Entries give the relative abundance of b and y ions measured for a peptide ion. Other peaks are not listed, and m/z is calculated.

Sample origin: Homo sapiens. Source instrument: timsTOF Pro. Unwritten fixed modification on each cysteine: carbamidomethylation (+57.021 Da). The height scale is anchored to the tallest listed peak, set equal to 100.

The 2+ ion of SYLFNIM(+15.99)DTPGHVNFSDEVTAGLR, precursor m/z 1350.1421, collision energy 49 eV
288.203 : 74.4 = y2
616.378 : 41.9 = y6
625.298 : 100.0 = b5
745.420 : 50.0 = y7
947.479 : 60.4 = y9
1094.548 : 45.3 = y10
1208.591 : 40.7 = y11

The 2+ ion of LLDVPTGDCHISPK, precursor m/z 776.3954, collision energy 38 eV
331.198 : 29.1 = y3
342.202 : 100.0 = b3
441.271 : 26.1 = b4
581.341 : 23.2 = y5
696.393 : 11.2 = b7
741.371 : 22.4 = y6
856.398 : 15.8 = y7
913.420 : 20.8 = y8
1014.467 : 11.6 = y9
1111.520 : 32.4 = y10
1210.589 : 22.8 = y11
1308.625 : 5.4 = b12
1325.615 : 27.4 = y12

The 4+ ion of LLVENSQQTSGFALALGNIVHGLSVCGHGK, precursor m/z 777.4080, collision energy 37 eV
227.175 : 66.5 = b2
326.244 : 40.3 = b3
329.160 : 40.9 = y6 2+
341.193 : 7.4 = y3
398.215 : 60.4 = y4
455.286 : 36.9 = b4
526.259 : 57.0 = y10 2+
558.245 : 29.5 = y5
569.329 : 24.8 = b5
575.793 : 76.5 = y11 2+
632.335 : 49.7 = y12 2+
656.361 : 16.1 = b6
689.356 : 43.6 = y13 2+
717.867 : 87.9 = y14 2+
744.346 : 30.9 = y7
774.409 : 100.0 = y15 2+
784.420 : 34.9 = b7
809.928 : 96.0 = y16 2+
857.430 : 39.6 = y8
866.470 : 79.9 = y17 2+
901.988 : 64.5 = y18 2+
912.479 : 51.7 = b8
914.451 : 8.7 = y9
975.523 : 20.1 = y19 2+
1004.033 : 99.3 = y20 2+
1013.526 : 30.2 = b9
1047.549 : 30.9 = y21 2+
1051.510 : 48.3 = y10
1098.073 : 72.5 = y22 2+
1150.579 : 38.3 = y11
1157.580 : 26.2 = b11
1304.648 : 22.8 = b12
1383.716 : 30.2 = b27 2+
1559.806 : 18.1 = b15

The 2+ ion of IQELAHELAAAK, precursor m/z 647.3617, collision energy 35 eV
218.150 : 85.5 = y2
242.150 : 19.8 = b2
289.187 : 21.5 = y3
360.224 : 19.8 = y4
371.193 : 100.0 = b3
473.308 : 29.8 = y5
484.277 : 25.2 = b4
602.351 : 24.4 = y6
692.373 : 24.4 = b6
739.410 : 47.9 = y7
810.447 : 36.0 = y8
821.415 : 28.9 = b7
923.531 : 42.6 = y9
934.499 : 27.7 = b8
1005.536 : 21.5 = b9
1052.573 : 46.3 = y10
1076.573 : 16.9 = b10
1147.611 : 4.5 = b11
1180.632 : 12.8 = y11

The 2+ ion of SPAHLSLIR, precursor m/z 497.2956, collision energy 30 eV
256.129 : 5.2 = b3
288.203 : 8.8 = y2
393.188 : 22.0 = b4
401.287 : 8.0 = y3
488.319 : 42.5 = y4
506.272 : 19.0 = b5
593.304 : 10.2 = b6
601.403 : 100.0 = y5
706.388 : 5.0 = b7
738.462 : 40.7 = y6
809.499 : 29.8 = y7
819.472 : 4.4 = b8
906.552 : 5.6 = y8

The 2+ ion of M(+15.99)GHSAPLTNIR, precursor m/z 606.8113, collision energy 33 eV
342.123 : 100.0 = b3
429.155 : 69.5 = b4
500.192 : 40.0 = b5
503.294 : 58.9 = y4
616.378 : 43.2 = y5
710.329 : 22.1 = b7
713.430 : 11.6 = y6
784.468 : 21.1 = y7
811.377 : 23.2 = b8
871.500 : 47.4 = y8
1065.580 : 51.6 = y10

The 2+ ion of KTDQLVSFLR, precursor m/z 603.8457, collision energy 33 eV
230.150 : 60.5 = b2
288.203 : 47.1 = y2
345.177 : 68.1 = b3
435.271 : 89.9 = y3
473.235 : 68.9 = b4
522.303 : 100.0 = y4
586.320 : 99.2 = b5
621.372 : 91.6 = y5
685.388 : 58.8 = b6
734.456 : 85.7 = y6
862.515 : 72.3 = y7
919.488 : 31.9 = b8
977.541 : 17.7 = y8
1032.572 : 22.7 = b9
1078.589 : 90.8 = y9

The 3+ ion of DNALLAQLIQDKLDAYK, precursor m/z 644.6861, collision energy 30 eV
230.077 : 98.4 = b2
301.114 : 64.6 = b3
310.176 : 30.8 = y2
381.213 : 55.4 = y3
414.198 : 68.5 = b4
490.756 : 66.9 = y8 2+
496.240 : 46.1 = y4
527.282 : 29.2 = b5
547.298 : 20.0 = y9 2+
603.840 : 74.6 = y10 2+
609.324 : 24.6 = y5
667.869 : 61.5 = y11 2+
703.388 : 56.9 = y12 2+
737.419 : 36.9 = y6
759.930 : 53.1 = y13 2+
816.472 : 100.0 = y14 2+
839.462 : 18.5 = b8
851.991 : 50.8 = y15 2+
852.446 : 51.6 = y7
980.505 : 36.9 = y8
1093.589 : 33.8 = y9
1206.673 : 36.2 = y10

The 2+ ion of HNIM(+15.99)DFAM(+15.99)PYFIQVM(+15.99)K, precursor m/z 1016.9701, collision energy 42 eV
252.109 : 49.2 = b2
294.148 : 76.1 = y2
365.193 : 67.2 = b3
393.217 : 62.7 = y3
512.229 : 16.4 = b4
627.255 : 100.0 = b5
634.359 : 34.3 = y5
774.324 : 49.2 = b6
781.428 : 80.6 = y6
845.361 : 74.6 = b7
992.396 : 14.9 = b8
1188.579 : 64.2 = y9
1252.513 : 14.9 = b10

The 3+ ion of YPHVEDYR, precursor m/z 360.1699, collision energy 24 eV
338.182 : 89.0 = y2
409.693 : 53.8 = y6 2+
453.209 : 41.7 = y3
458.220 : 38.2 = y7 2+
497.251 : 11.6 = b4
582.252 : 63.8 = y4
681.320 : 100.0 = y5
818.379 : 39.2 = y6

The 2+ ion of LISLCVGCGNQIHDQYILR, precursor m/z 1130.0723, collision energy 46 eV
288.203 : 68.7 = y2
314.207 : 73.5 = b3
401.287 : 86.8 = y3
427.292 : 55.4 = b4
564.350 : 63.9 = y4
587.322 : 28.9 = b5
686.391 : 65.0 = b6
692.409 : 92.8 = y5
807.436 : 55.4 = y6
903.443 : 51.8 = b8
944.495 : 100.0 = y7
960.464 : 25.3 = b9
1057.579 : 32.5 = y8
1074.507 : 14.5 = b10
1573.754 : 28.9 = y13

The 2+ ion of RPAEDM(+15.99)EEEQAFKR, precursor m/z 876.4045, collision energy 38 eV
254.161 : 50.4 = b2
454.241 : 39.0 = b4
521.319 : 65.9 = y4
569.268 : 100.0 = b5
649.378 : 57.7 = y5
716.303 : 44.7 = b6
778.421 : 39.0 = y6
845.346 : 35.8 = b7
907.463 : 39.8 = y7
974.388 : 32.5 = b8
1036.506 : 21.9 = y8
1103.431 : 39.8 = b9
1183.541 : 30.1 = y9
1298.568 : 26.8 = y10